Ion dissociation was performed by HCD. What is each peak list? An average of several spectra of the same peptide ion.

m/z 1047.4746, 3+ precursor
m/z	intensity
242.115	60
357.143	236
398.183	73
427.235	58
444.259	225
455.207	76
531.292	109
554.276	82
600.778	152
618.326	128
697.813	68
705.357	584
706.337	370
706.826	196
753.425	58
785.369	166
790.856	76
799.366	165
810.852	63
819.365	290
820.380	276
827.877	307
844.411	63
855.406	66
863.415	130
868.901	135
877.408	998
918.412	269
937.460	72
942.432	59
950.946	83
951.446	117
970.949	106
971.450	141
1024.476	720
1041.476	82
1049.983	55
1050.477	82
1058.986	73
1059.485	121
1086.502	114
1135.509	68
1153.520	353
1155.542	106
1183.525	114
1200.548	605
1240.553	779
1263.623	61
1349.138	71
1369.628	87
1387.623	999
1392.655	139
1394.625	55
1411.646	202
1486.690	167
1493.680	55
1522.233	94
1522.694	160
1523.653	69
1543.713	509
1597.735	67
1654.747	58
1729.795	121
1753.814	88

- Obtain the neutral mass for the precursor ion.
  It is 3139.402 Da, since (m/z − 1.00728) × 3 gives that value.

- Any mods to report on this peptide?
  The answer is no.

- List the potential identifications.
  1. PGSDSGNFRPANPNWGVFSEFGDSSSPATR | 99%

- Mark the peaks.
  242.115 (b3), 357.143 (b4), 398.183 (internal PNW), 427.235 (y4-17), 444.259 (y4), 455.207 (internal PNWG), 531.292 (y5), 554.276 (internal PNWGV), 600.778 (b12^2), 618.326 (y6), 697.813 (b14-17^2), 705.357 (y7), 790.856 (b15-17^2), 799.366 (b15^2), 819.365 (b16-17^2), 820.380 (y8), 827.877 (b16^2), 868.901 (b17-17^2), 877.408 (y9), 918.412 (b9), 942.432 (b18-17^2), 950.946 (b18^2), 951.446 (b18^2 isotope), 970.949 (y18^2), 971.450 (y18^2 isotope), 1024.476 (y10), 1041.476 (prec-18^3), 1049.983 (b20-18^2), 1050.477 (b20-17^2), 1058.986 (b20^2), 1059.485 (b20^2 isotope), 1086.502 (b11), 1135.509 (y11-18), 1153.520 (y11), 1183.525 (b12-17), 1200.548 (b12), 1240.553 (y12), 1387.623 (y13), 1392.655 (y26^2), 1394.625 (b14-17), 1411.646 (b14), 1486.690 (y14), 1493.680 (y28^2), 1543.713 (y15), 1597.735 (b15), 1654.747 (b16), 1729.795 (y16), 1753.814 (b17)

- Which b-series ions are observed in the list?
  b3, b4, b9, b11, b12, b14, b15, b16, b17, b18 and b20.

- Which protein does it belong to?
  Fibrinogen alpha chain (Fga, E9PV24), residues 343 to 372.

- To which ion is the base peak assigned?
  The identity of the m/z 1387.623 peak is y13: the last 13 residues (FSEFGDSSSPATR), charge 1+.

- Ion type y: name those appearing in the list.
  y4, y5, y6, y7, y8, y9, y10, y11, y12, y13, y14, y15, y16, y18, y26 and y28.